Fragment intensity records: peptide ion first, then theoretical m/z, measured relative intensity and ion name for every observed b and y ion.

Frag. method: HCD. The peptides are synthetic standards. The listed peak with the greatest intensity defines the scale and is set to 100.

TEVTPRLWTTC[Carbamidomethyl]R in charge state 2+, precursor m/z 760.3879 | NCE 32
175.1190: 30 "y1"
231.0975: 74 "b2"
330.1660: 24 "b3"
431.2137: 15 "b4"
436.1973: 4 "y3"
537.2449: 13 "y4"
545.2847: 18 "y8^2"
595.8086: 4 "y9^2"
645.3428: 100 "y10^2"
684.3675: 6 "b6"
723.3243: 15 "y5"
836.4083: 16 "y6"
983.5309: 6 "b8"

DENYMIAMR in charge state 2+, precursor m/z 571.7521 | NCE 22
175.1190: 8 "y1"
245.0768: 55 "b2"
306.1594: 21 "y2"
359.1198: 45 "b3"
377.1966: 64 "y3"
449.7173: 15 "y7^2"
490.2806: 71 "y4"
522.1830: 27 "b4"
621.3211: 100 "y5"
653.2236: 17 "b5"
766.3076: 7 "b6"
784.3844: 43 "y6"
898.4274: 70 "y7"

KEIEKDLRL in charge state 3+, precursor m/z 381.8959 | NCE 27
132.1019: 2 "y1"
258.1448: 5 "b2"
258.6606: 5 "y4^2"
288.2030: 21 "y2"
314.6869: 2 "b5^2"
322.7081: 16 "y5^2"
371.2289: 11 "b3"
372.2003: 4 "b6^2"
387.2294: 9 "y6^2"
401.2871: 72 "y3"
443.7715: 23 "y7^2"
500.2715: 14 "b4"
508.2928: 62 "y8^2"
516.3140: 100 "y4"
628.3665: 5 "b5"
644.4090: 22 "y5"
773.4516: 24 "y6"

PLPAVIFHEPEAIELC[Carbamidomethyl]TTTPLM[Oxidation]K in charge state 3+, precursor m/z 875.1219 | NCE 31
147.1128: 10 "y1"
211.1441: 87 "b2"
294.1482: 21 "y2"
308.1969: 3 "b3"
379.2340: 9 "b4"
407.2323: 3 "y3"
478.3024: 7 "b5"
484.2330: 9 "y8^2"
504.2850: 100 "y4"
540.7750: 4 "y9^2"
591.3865: 4 "b6"
605.3327: 24 "y5"
615.8295: 4 "b11^2"
651.3481: 14 "b12^2"
697.3569: 2 "y12^2"
706.3804: 21 "y6"
707.8901: 2 "b13^2"
738.4549: 2 "b7"
772.4114: 14 "b14^2"
807.4280: 33 "y7"
810.4046: 6 "y14^2"
828.9534: 2 "b15^2"
943.4553: 6 "y16^2"
967.4587: 41 "y8"
1004.5564: 14 "b9"
1016.9896: 4 "y17^2"
1073.5316: 4 "y18^2"
1080.5427: 24 "y9"
1123.0658: 3 "y19^2"
1158.5844: 4 "y20^2"
1165.6086: 3 "b21^2"
1207.1107: 34 "y21^2"
1209.5853: 18 "y10"
1230.6517: 4 "b11"
1301.6888: 10 "b12"
1322.6694: 4 "y11"
1393.7065: 3 "y12"
1414.7729: 5 "b13"
1543.8156: 6 "b14"
1619.8019: 14 "y14"